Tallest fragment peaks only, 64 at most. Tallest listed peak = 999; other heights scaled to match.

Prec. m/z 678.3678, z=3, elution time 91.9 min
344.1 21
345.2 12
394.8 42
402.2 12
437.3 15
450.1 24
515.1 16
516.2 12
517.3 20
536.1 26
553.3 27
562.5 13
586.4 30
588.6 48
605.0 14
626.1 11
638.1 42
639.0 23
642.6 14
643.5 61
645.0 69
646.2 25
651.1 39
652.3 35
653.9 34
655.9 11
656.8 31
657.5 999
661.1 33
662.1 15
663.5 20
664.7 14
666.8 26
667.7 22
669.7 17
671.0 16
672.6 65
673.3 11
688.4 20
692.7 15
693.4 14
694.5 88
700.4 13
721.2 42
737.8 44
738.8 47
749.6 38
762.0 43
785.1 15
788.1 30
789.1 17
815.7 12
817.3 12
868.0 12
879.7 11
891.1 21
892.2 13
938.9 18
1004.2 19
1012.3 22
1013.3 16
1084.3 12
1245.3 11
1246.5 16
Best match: (tmt)-AEFLGSGLLQHDC(cam)K(tmt), probable
PTMs: a TMT 6/10/11-plex tag on the N-terminus, carbamidomethylation on C13 and a TMT 6/10/11-plex tag on K14
Calculated monoisotopic mass: 2032.0817 Da
Mass error: -0.1 ppm
Intensity explained: 7%
From protein: Long-chain-fatty-acid--CoA ligase 6 (Acsl6, Q91WC3)
Residues: 130-143
Neutral mass: 2032.082 Da
Fragment matches: y2 at 536.1 | y3 at 651.1 | y4 at 788.1 | y4 iso1 at 789.1 | b7 at 891.1 | b7 iso1 at 892.2 | y6-NH3 at 1012.3 | y6-NH3 iso1 at 1013.3

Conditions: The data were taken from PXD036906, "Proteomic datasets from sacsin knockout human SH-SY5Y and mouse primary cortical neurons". Species of origin: Mus musculus. The proteins were cleaved with trypsin. Frag. method: CID. MS2 resolution: low (0.5 m/z tolerance).